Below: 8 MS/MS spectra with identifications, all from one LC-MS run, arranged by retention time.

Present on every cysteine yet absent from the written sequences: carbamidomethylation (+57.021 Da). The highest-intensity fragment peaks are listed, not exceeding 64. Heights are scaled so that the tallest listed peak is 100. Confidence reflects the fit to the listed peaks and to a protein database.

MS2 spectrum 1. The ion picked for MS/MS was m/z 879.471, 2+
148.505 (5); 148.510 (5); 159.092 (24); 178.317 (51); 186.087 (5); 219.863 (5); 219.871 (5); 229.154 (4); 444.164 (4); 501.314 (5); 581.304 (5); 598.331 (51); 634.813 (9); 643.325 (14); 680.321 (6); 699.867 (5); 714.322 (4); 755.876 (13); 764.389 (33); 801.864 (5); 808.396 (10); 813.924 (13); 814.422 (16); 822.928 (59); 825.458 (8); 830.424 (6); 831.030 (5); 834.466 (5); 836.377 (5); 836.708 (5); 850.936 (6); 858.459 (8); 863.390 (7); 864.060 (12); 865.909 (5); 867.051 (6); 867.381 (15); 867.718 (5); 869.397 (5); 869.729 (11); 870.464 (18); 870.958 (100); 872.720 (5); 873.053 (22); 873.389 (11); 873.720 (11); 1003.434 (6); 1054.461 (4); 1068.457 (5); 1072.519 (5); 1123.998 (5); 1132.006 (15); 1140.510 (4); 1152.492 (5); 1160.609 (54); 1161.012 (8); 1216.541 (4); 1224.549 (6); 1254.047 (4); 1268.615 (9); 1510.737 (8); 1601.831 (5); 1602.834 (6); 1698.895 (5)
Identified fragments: y10 at 1160.609; y15 at 1601.831; b6 at 598.331; b8 at 825.458; b10 at 1072.519; b12 2+ at 643.325; b13 2+ at 699.867; b14 2+ at 764.389; b15 2+ at 813.924; b6-NH3 at 581.304; b12-NH3 at 1268.615; b12-NH3 2+ at 634.813; b14-NH3 at 1510.737; b14-NH3 2+ at 755.876; precursor-H2O 2+ at 870.464; precursor-NH3 2+ at 870.958; b15 2+ 13C at 814.422; y15 13C at 1602.834
Potential peptides:
- RLVGGDNLCSGRLEVL (prob. 0.99)
Source protein: CD5 antigen-like (CD5L, O43866)
Observed mass: 1756.927 Da
Stretches of unproven order: L2-D6, N7-L8, C9-S10, G11-R12

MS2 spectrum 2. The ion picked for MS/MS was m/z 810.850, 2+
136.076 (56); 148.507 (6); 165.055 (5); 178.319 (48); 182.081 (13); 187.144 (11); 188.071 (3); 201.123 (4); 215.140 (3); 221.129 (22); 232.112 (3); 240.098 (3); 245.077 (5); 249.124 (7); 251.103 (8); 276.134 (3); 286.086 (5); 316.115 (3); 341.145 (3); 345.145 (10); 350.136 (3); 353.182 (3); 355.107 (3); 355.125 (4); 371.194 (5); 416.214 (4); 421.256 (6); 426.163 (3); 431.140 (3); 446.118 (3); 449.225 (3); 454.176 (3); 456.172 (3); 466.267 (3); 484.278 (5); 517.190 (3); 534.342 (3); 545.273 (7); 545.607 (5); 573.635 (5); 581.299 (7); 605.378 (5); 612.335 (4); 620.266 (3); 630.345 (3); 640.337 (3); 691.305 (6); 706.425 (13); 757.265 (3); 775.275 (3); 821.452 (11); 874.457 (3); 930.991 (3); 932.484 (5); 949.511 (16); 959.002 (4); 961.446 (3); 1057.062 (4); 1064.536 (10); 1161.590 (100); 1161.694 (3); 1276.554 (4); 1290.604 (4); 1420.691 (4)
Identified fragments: y1 at 182.081; y2 at 345.145; y6 at 775.275; b2 at 215.140; b6 at 630.345; b9 at 961.446; b12 at 1276.554; y6-H2O at 757.265; b4-H2O at 371.194; b5-H2O at 484.278; b6-H2O at 612.335; a2 at 187.144; DEA internal at 316.115; ADY internal at 350.136; SSLQ internal at 416.214; DEAD internal at 431.140; imm(Y) at 136.076
Potential peptides:
- TISSLQSEDEADYY (prob. 0.90)
Source protein: Immunoglobulin lambda variable 4-69 (IGLV4-69, A0A075B6H9)
Observed mass: 1619.685 Da
Stretches of unproven order: T1-I2, S3-Q6, S7-E8, E10-D12

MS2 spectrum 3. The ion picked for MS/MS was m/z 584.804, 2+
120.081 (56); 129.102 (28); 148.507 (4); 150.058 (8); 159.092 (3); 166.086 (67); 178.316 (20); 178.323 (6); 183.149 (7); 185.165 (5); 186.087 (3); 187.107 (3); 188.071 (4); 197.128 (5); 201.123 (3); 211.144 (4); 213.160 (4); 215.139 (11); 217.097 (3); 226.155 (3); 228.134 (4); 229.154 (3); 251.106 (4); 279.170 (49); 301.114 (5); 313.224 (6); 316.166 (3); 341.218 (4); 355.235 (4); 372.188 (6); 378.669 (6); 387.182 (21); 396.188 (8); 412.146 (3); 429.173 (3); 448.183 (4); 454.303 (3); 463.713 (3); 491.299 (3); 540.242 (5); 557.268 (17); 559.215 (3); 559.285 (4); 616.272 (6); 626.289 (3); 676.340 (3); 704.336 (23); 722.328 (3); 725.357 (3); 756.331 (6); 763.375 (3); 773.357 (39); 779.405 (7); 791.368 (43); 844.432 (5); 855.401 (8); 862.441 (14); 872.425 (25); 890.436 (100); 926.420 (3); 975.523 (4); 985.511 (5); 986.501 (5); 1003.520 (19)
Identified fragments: y1 at 166.086; y2 at 279.170; b3 at 372.188; b5 at 557.268; b6 at 704.336; b7 at 791.368; b7 2+ at 396.188; b8 at 890.436; b9 at 1003.520; y7-H2O at 779.405; b5-NH3 at 540.242; b7-H2O at 773.357; b7-H2O 2+ at 387.182; b8-H2O at 872.425; b9-H2O at 985.511; b9-NH3 at 986.501; a6 at 676.340; a7 at 763.375; a8 at 862.441; a9 at 975.523; VL-CO internal at 185.165; GQ internal at 186.087; SV internal at 187.107; VL internal at 213.160; QDG internal at 301.114; QDGQ internal at 429.173; DGQF internal at 448.183; imm(F) at 120.081
Potential peptides:
- KQDGQFSVLF (prob. 0.99)
Source protein: Alpha-2-HS-glycoprotein (AHSG, P12763)
Observed mass: 1167.593 Da
Stretches of unproven order: K1-D3, G4-Q5

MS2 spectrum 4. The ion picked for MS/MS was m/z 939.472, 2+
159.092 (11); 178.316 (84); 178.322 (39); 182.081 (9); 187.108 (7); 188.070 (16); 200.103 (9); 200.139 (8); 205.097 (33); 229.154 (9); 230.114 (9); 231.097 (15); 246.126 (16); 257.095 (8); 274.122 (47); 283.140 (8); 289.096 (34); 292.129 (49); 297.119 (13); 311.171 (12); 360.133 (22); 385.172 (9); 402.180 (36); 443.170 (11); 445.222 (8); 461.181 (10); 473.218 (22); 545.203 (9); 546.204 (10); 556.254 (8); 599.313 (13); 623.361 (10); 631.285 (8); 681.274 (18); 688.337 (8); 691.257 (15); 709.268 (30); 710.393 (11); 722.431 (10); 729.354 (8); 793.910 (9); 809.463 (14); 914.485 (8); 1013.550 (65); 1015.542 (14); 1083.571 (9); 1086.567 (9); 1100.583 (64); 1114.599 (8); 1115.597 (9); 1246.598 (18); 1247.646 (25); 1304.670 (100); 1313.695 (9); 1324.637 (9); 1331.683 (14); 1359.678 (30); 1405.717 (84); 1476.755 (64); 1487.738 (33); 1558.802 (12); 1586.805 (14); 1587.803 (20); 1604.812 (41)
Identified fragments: y1 at 205.097; y2 at 292.129; y8 at 1013.550; y9 at 1100.583; y10 at 1247.646; y11 at 1304.670; y12 at 1405.717; y13 at 1476.755; y14 at 1604.812; b2 at 274.122; b3 at 402.180; b4 at 473.218; b6 at 631.285; b11 at 1246.598; b12 at 1359.678; b13 at 1487.738; b14 at 1586.805; b14 2+ at 793.910; b5-H2O at 556.254; a2 at 246.126; a4 at 445.222; a12 at 1331.683; a14 at 1558.802; VS internal at 187.108; QA internal at 200.103; ATG internal at 230.114; CQ internal at 289.096; CQA internal at 360.133; CQAT internal at 461.181; PRQIQ internal at 623.361; PRQIQV internal at 722.431; imm(W) at 159.092; b14 13C at 1587.803
Potential peptides:
- ICQATGFSPRQIQVSW (prob. 0.99)
Source protein: Immunoglobulin heavy constant mu (IGHM, P01871)
Observed mass: 1876.929 Da
Stretches of unproven order: I1-C2, P9-Q11

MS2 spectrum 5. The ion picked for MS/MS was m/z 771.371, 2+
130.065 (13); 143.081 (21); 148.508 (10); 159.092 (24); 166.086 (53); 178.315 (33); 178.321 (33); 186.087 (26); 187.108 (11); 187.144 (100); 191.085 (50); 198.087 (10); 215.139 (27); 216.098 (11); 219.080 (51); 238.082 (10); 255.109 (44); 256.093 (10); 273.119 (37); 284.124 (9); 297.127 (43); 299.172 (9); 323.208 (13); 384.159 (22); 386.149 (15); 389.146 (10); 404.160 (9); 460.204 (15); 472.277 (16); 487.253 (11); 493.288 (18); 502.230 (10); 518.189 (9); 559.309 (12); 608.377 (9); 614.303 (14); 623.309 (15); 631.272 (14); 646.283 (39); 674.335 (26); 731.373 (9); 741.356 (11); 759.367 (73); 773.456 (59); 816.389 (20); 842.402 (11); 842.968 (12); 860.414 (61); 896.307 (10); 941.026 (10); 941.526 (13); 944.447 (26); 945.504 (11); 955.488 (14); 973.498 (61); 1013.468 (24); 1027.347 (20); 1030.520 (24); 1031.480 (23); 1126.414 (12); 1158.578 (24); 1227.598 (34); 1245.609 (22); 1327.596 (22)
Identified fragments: y1 at 166.086; y2 at 297.127; y3 at 384.159; y11 at 1327.596; b2 at 215.139; b4 at 472.277; b5 at 559.309; b6 at 674.335; b7 at 860.414; b8 at 973.498; b8 2+ at 487.253; b9 at 1030.520; b10 at 1158.578; b11 at 1245.609; b11 2+ at 623.309; b7-H2O at 842.402; b8-H2O at 955.488; b11-H2O at 1227.598; b11-H2O 2+ at 614.303; a2 at 187.144; a8 at 945.504; GQ internal at 186.087; SM-CO internal at 191.085; QS-H2O internal at 198.087; QS internal at 216.098; SM internal at 219.080; GQS-H2O internal at 255.109; GQS internal at 273.119; LGQ internal at 299.172; SDW internal at 389.146; GQSM internal at 404.160; KESD internal at 460.204; SDWL internal at 502.230; ESDW internal at 518.189; imm(W) at 159.092
Potential peptides:
- TIKESDWLGQSMF (prob. 0.99)
Source protein: Immunoglobulin heavy constant mu (IGHM, P01871)
Observed mass: 1540.727 Da
Stretches of unproven order: T1-I2, K3-E4

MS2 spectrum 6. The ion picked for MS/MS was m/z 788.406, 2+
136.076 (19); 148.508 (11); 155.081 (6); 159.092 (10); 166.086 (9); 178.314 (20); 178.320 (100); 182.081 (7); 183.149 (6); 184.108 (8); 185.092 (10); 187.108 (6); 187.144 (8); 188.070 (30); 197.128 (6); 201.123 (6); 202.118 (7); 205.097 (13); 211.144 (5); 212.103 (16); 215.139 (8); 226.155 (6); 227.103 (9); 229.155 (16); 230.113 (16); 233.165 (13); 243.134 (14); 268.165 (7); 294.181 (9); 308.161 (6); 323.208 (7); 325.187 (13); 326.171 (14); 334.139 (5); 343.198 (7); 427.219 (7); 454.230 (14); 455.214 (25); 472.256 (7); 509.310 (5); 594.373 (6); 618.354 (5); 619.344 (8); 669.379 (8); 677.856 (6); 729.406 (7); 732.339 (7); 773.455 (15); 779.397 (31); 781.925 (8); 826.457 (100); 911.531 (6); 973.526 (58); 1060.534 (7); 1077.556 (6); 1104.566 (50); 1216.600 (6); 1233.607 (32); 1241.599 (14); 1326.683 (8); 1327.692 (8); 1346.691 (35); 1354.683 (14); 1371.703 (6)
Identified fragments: y1 at 205.097; y4 at 472.256; y6 at 729.406; y7 at 826.457; y8 at 973.526; y10 at 1233.607; y11 at 1346.691; b2 at 230.113; b3 at 343.198; b12 at 1371.703; b2-H2O at 212.103; b3-H2O at 325.187; b3-NH3 at 326.171; b4-H2O at 454.230; b4-NH3 at 455.214; b6-H2O at 732.339; b11-NH3 at 1241.599; b12-NH3 at 1354.683; a2 at 202.118; precursor-H2O 2+ at 779.397; PG internal at 155.081; TL-CO internal at 187.144; TL-H2O internal at 197.128; TL internal at 215.139; LE internal at 243.134; PGI internal at 268.165; imm(W) at 159.092
Potential peptides:
- QTLEMFPRTPGIW (prob. 0.99)
Source protein: Ceruloplasmin (CP, P00450)
Observed mass: 1574.797 Da
Stretches of unproven order: Q1-T2, E4-M5, R8-T9, P10-I12

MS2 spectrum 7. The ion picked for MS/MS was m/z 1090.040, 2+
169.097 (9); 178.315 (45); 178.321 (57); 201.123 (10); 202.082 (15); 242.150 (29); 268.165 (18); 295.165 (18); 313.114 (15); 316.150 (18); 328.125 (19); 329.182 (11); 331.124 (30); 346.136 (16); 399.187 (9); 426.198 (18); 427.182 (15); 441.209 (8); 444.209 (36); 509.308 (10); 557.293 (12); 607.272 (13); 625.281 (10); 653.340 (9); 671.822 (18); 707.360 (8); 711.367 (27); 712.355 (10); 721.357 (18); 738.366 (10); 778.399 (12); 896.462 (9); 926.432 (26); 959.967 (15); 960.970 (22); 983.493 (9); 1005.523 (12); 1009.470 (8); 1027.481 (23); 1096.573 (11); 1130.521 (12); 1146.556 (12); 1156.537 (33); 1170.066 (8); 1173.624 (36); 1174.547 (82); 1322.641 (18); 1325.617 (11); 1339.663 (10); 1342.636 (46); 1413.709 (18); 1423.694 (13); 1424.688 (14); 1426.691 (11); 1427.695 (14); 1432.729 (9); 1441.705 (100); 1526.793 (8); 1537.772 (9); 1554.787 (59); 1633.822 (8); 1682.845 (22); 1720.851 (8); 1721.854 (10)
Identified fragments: y2 at 295.165; y5 at 625.281; y6 at 738.366; y9 at 1005.523; y15 at 1633.822; y16 at 1720.851; b2 at 202.082; b4 at 346.136; b10 at 926.432; b11 at 1027.481; b12 at 1174.547; b14 at 1342.636; b14 2+ at 671.822; b15 at 1441.705; b15 2+ at 721.357; b16 at 1554.787; b17 at 1682.845; y5-H2O at 607.272; b4-H2O at 328.125; b5-H2O at 441.209; b11-H2O at 1009.470; b12-H2O at 1156.537; b14-NH3 at 1325.617; b15-H2O at 1423.694; b15-NH3 at 1424.688; b15-H2O 2+ at 712.355; b16-NH3 at 1537.772; a12 at 1146.556; a15 at 1413.709; a16 at 1526.793; PA internal at 169.097; SL internal at 201.123; LQ internal at 242.150; PAV internal at 268.165; QSD-H2O internal at 313.114; SDL internal at 316.150; LQS internal at 329.182; QSD internal at 331.124; LQSD internal at 444.209; PAVLQ internal at 509.308; y16 13C at 1721.854
Potential peptides:
- NSGSLSSGVHTFPAVLQSDLY (prob. 0.99)
Observed mass: 2178.065 Da
Stretches of unproven order: N1-S2, G3-S4, S7-H10, P13-A14, S18-D19, L20-Y21

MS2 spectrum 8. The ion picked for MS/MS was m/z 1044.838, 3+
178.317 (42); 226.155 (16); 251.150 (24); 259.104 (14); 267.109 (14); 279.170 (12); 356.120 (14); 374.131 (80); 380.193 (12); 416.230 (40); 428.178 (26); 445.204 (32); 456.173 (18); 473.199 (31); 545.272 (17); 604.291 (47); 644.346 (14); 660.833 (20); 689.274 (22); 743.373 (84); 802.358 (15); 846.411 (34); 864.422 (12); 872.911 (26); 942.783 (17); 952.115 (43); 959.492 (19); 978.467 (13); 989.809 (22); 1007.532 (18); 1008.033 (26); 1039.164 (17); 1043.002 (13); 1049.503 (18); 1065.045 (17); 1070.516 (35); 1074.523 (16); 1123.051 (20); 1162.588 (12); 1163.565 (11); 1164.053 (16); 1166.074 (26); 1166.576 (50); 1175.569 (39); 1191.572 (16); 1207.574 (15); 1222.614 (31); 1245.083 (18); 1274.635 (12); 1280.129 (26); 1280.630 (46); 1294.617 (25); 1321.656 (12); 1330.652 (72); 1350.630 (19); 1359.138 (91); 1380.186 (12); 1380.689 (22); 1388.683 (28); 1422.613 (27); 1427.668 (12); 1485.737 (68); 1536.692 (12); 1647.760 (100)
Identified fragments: y2 at 279.170; y3 at 416.230; y4 at 545.272; y5 at 644.346; y7 at 864.422; y8 at 978.467; y9 at 1049.503; y10 at 1162.588; y12 at 1388.683; y13 at 1485.737; y13 2+ at 743.373; y17 2+ at 1007.532; y18 2+ at 1065.045; y20 2+ at 1166.074; y21 2+ at 1222.614; y22 2+ at 1280.129; y23 2+ at 1330.652; y24 2+ at 1380.186; b3 at 259.104; b4 at 374.131; b5 at 473.199; b7 at 689.274; b8 at 802.358; b13 at 1422.613; b15 at 1647.760; b16 2+ at 872.911; b23 2+ at 1245.083; b24 2+ at 1294.617; b25 2+ at 1359.138; b26 2+ at 1427.668; y7-H2O at 846.411; y23-H2O 2+ at 1321.656; b4-H2O at 356.120; b5-NH3 at 456.173; b25-NH3 2+ at 1350.630; a5 at 445.204; precursor-NH3 3+ at 1039.164; PK internal at 226.155; HL internal at 251.150; EH internal at 267.109; EHL internal at 380.193; y17 2+ 13C at 1008.033; y20 2+ 13C at 1166.576; y22 2+ 13C at 1280.630; y24 2+ 13C at 1380.689
Potential peptides:
- SGNDVTDISDDRFPKPPEIANGYVEHLF (prob. 0.99)
Source protein: Haptoglobin-related protein (HPR, P00739)
Observed mass: 3131.492 Da
Stretches of unproven order: S1-N3, S9-D10, R12-F13, P14-K15, P17-E18, G22-Y23, L27-F28

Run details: The sample was taken from Homo sapiens. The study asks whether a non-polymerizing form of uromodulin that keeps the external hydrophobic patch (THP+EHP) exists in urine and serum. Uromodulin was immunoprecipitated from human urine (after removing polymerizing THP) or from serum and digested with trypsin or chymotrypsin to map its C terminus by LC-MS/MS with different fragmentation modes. Recorded for this sample: method: Orbitrap Fusion Lumos, chymotrypsin digest, EThcD. Proteolysis: chymotrypsin. Peptides were fragmented with HCD.